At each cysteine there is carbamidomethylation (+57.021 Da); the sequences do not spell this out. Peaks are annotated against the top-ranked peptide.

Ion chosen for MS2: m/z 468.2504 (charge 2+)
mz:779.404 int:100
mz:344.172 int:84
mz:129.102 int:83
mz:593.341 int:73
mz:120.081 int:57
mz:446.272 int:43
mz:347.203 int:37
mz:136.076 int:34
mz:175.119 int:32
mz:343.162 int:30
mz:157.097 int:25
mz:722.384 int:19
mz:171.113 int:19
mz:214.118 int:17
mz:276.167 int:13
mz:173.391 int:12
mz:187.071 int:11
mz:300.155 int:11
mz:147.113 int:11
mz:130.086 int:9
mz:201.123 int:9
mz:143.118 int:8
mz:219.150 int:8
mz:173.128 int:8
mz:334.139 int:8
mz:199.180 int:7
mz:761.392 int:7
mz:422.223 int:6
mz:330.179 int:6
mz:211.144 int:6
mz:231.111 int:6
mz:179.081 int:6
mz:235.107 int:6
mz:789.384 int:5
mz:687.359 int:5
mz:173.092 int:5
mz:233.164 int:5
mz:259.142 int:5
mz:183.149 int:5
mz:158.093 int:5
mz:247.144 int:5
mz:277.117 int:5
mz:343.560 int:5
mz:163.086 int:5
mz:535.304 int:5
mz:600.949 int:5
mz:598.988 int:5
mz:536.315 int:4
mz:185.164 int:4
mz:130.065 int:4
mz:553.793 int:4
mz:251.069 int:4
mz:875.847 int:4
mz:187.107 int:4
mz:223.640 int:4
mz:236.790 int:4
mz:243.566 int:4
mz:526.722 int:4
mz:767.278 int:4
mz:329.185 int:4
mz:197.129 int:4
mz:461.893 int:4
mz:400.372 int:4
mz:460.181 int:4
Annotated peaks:
immonium F 120.08
a1 129.10
int(VA-CO) 143.12
b1 157.10
y1-NH3 158.09
int(VA) 171.11
int(AT) 173.09
y1 175.12
int(GE) 187.07
b2 214.12
int(FV-CO) 219.15
y4++ 223.64
int(FV) 247.14
y2-NH3 259.14
y2 276.17
int(EF) 277.12
y3-NH3 330.18
int(GEF) 334.14
b3 343.16
y3 347.20
y4 446.27
y5 593.34
y6 722.38
y7 779.40
Rank 1: [Carbamyl]-LGEFVATR
Estimated confidence: strong, 90%
Molecular formula: C41H66N12O13 | Monoisotopic mass: 934.4872 Da | Explained intensity: 65% | Backbone bonds with an ion: 7 of 7 | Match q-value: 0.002

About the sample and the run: Cleaved with trypsin. Instrument: Orbitrap Fusion; fragmentation: HCD.